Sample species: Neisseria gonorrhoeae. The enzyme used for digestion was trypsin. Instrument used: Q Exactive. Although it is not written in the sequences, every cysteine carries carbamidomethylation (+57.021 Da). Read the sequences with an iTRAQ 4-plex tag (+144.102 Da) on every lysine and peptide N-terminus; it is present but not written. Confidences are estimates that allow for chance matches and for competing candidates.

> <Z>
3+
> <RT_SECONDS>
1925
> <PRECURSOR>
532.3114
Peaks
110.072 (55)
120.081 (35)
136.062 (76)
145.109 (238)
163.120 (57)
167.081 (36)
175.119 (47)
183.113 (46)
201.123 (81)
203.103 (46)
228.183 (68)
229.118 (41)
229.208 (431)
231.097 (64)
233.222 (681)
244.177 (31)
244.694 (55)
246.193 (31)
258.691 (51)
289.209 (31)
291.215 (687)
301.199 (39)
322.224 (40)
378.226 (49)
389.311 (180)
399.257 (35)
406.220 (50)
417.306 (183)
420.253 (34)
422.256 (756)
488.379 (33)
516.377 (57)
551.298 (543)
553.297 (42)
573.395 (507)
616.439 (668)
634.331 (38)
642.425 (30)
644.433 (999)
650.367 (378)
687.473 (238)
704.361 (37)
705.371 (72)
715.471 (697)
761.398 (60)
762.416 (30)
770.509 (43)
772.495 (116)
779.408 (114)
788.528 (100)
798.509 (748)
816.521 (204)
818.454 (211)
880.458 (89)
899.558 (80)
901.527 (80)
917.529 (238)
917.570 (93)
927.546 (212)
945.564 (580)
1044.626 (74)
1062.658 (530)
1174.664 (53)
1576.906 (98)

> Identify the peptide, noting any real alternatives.
KVGAATEVEMK
Est. probability: 0.99

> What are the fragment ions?
145.109 -> intact tag; 201.123 -> internal EV-CO; 203.103 -> internal TE-CO; 229.118 -> internal EV; 231.097 -> internal TE; 258.691 -> b2(2+); 291.215 -> y1; 389.311 -> a1; 417.306 -> b1; 422.256 -> y2; 488.379 -> a2; 516.377 -> b2; 551.298 -> y3; 573.395 -> b3; 616.439 -> a4; 644.433 -> b4; 650.367 -> y4; 687.473 -> a5; 715.471 -> b5; 761.398 -> y5-H2O; 779.408 -> y5; 788.528 -> a6; 798.509 -> b6-H2O; 816.521 -> b6; 880.458 -> y6; 917.570 -> a7; 927.546 -> b7-H2O; 945.564 -> b7; 1044.626 -> b8

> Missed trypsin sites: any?
The number of missed sites is 1: after K1.

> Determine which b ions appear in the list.
b1, b2, b3, b4, b5, b6, b7 and b8.

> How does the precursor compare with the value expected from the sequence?
Theoretical m/z = 532.3115, thus error = -0.1 ppm.

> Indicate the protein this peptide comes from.
Chaperonin GroEL (groEL, P29842), residues 380 to 390; it is shared, with other genes numbering 2.